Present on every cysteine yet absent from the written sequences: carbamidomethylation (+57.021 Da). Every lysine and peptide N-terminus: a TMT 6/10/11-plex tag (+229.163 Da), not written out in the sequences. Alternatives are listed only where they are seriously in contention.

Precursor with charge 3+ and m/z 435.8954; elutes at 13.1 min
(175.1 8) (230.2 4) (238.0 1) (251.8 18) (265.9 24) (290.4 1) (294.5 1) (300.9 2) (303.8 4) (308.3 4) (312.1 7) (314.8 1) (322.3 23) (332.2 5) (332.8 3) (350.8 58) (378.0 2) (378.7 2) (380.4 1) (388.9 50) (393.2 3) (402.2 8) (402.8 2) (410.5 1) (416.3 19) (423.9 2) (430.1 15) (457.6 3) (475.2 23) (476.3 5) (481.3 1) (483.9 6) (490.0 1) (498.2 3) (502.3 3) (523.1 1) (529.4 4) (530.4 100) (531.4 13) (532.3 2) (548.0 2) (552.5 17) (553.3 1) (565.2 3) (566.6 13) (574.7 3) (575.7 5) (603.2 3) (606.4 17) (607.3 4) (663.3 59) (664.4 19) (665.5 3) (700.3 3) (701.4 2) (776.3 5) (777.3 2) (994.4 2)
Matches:
- YHLGMYHR [almost certain, 99%]
Mods: only the fixed ones
Molecular formula: C57[13C]4H89N16[15N]O13S
Mass error: -0.6 ppm
Share of listed intensity explained: 82%
Backbone bonds with an ion: 7 of 7
Annotation: 175.1 y1; 265.9 b2^2; 303.8 y4^2; 312.1 y2; 322.3 b3^2; 332.2 y5^2; 350.8 b4^2; 388.9 y6^2; 393.2 b1; 416.3 b5^2; 430.1 parent-18^3; 457.6 y7^2; 475.2 y3; 476.3 y3+i; 502.3 a2; 530.4 b2; 531.4 b2+i; 566.6 b7^2; 606.4 y4; 607.3 y4+i; 663.3 y5; 664.4 y5+i; 700.3 b4; 776.3 y6; 777.3 y6+i

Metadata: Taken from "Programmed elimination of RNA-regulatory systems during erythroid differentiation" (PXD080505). Species in the dataset: Homo sapiens and Mus musculus. Sorted reticulocytes lysed in urea, reduced/alkylated, chloroform-methanol precipitated, Trypsin/LysC digested, TMT labeled, pooled, basic pH reversed-phase fractionated (12 fractions), nanoLC on Accucore C18, Orbitrap Lumos/Ascend with FAIMS in SPS-MS3 mode. The sample: material: sorted blood reticulocytes; method: TMT multiplexed, SPS-MS3 with FAIMS; fraction: BPRP fraction 11. Peptides were produced with trypsin as the protease. Frag. method: CID. Low-resolution MS/MS; allow 0.5 m/z on fragment masses.